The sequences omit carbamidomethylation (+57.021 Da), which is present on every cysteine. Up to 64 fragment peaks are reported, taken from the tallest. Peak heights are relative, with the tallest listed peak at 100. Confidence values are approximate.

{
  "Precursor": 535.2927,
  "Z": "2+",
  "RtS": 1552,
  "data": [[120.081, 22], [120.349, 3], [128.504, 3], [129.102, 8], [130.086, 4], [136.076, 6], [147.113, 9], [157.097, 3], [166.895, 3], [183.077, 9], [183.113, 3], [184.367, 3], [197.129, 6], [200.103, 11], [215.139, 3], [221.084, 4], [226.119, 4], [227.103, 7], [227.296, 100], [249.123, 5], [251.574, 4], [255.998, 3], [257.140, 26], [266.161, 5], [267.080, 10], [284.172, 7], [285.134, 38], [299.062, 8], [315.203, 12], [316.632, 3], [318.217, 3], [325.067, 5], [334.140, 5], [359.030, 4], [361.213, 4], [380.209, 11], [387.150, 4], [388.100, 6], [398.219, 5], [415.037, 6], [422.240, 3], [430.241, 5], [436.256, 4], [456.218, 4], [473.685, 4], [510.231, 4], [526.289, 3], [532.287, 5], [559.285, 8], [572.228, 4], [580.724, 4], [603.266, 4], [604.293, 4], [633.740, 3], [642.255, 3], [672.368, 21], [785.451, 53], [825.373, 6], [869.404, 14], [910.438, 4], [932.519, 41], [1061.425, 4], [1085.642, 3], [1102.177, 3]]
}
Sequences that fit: {"HFLIETGPR": 0.99}
Monoisotopic mass: 1068.5716 Da
Intensity explained: 39%
Backbone bonds with an ion: 5 of 8
Protein match: Tensin-1 (TNS1, Q9HBL0)
Position in protein: 1630-1638
Residues the ladder does not order: T6-R9
Annotation: 120.081 -> imm F | 257.140 -> a2+ | 285.134 -> b2+ | 380.209 -> b3-H2O+ | 398.219 -> b3+ | 430.241 -> y4+ | 526.289 -> precursor-H2O++ | 559.285 -> y5+ | 672.368 -> y6+ | 785.451 -> y7+ | 932.519 -> y8+

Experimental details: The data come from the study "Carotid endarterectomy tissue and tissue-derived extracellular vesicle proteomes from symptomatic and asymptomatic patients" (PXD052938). Taxon: Homo sapiens. Enzyme used for proteolysis: trypsin. Mass spectrometer: Orbitrap Exploris 480. Fragmentation method: HCD.